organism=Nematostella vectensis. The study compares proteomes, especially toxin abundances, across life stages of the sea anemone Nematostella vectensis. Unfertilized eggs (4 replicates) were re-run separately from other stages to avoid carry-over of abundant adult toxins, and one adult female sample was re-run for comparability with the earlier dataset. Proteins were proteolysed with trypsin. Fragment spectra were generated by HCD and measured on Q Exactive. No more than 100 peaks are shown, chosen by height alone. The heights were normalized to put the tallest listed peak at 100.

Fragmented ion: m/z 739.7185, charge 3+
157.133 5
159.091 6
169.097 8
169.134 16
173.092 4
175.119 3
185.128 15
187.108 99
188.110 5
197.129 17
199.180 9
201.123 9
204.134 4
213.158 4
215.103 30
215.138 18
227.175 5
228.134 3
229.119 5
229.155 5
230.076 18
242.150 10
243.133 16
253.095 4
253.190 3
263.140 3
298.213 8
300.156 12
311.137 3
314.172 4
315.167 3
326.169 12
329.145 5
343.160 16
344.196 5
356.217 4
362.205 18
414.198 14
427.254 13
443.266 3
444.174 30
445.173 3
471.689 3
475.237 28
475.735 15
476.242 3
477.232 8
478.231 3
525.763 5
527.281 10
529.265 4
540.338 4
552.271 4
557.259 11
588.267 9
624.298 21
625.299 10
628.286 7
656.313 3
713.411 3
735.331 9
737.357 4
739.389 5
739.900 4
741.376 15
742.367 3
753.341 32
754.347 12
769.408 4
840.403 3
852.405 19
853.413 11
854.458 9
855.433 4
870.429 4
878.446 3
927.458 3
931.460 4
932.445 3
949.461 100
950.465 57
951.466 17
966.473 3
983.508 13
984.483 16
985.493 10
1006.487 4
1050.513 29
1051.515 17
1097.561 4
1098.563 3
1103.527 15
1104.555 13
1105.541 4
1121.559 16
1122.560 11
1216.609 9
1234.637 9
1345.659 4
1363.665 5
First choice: DVNDIALIELATPVEFDSAGK
Confidence: 0.90
Modified residues: none
Chemical formula: C98H157N23O35
Monoisotopic mass: 2216.1212 Da
Intensity explained: 85%
Cleavages seen: 17 of 20
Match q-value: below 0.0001
Organism: Nematostella vectensis
Precursor neutral mass: 2216.134 Da
Fragment ions:
| m/z | ion |
|---|---|
| 204.134 | y(2) +GK |
| 362.205 | y(4) +SA |
| 477.232 | y(5) +D |
| 624.298 | y(6) +F |
| 753.341 | y(7) +E |
| 852.405 | y(8) +V |
| 949.461 | y(9) +P |
| 475.237 | y(9)(2+) |
| 1050.513 | y(10) +T |
| 525.763 | y(10)(2+) |
| 1121.559 | y(11) +A |
| 1234.637 | y(12) +L |
| 1363.665 | y(13) +E |
| 215.103 | b(2) +DV |
| 329.145 | b(3) +N |
| 444.174 | b(4) +D |
| 557.259 | b(5) +I |
| 628.286 | b(6) +A |
| 741.376 | b(7) +L |
| 854.458 | b(8) +I |
| 983.508 | b(9) +E |
| 344.196 | y(4)-18 |
| 173.092 | y(4)-17(2+) |
| 735.331 | y(7)-18 |
| 931.460 | y(9)-18 |
| 932.445 | y(9)-17 |
| 1103.527 | y(11)-18 |
| 552.271 | y(11)-18(2+) |
| 1216.609 | y(12)-18 |
| 1345.659 | y(13)-18 |
| 311.137 | b(3)-18 |
| 966.473 | b(9)-17 |
| 187.108 | a(2) |
| 529.265 | a(5) |
| 157.133 | int. IA-28 |
| 169.134 | int. PV-28 |
| 185.128 | int. IA |
| 197.129 | int. PV |
| 199.180 | int. LI-28 |
| 201.123 | int. DI-28 |
| 215.138 | int. IE-28 |
| 227.175 | int. LI |
| 229.119 | int. DI |
| 230.076 | int. ND |
| 243.133 | int. IE |
| 298.213 | int. IAL |
| 300.156 | int. DIA |
| 314.172 | int. ELA |
| 326.169 | int. PVE |
| 343.160 | int. NDI |
| 356.217 | int. LIE |
| 414.198 | int. NDIA |
| 427.254 | int. ALIE |
| 588.267 | int. PVEFD |
| 188.110 | a(2) M+1 |
| 445.173 | b(4) M+1 |
| 475.735 | y(9)(2+) M+1 |
| 478.231 | y(5) M+1 |
| 625.299 | y(6) M+1 |
| 754.347 | y(7) M+1 |
| 853.413 | y(8) M+1 |
| 950.465 | y(9) M+1 |
| 951.466 | y(9) M+2 |
| 1051.515 | y(10) M+1 |
| 1122.560 | y(11) M+1 |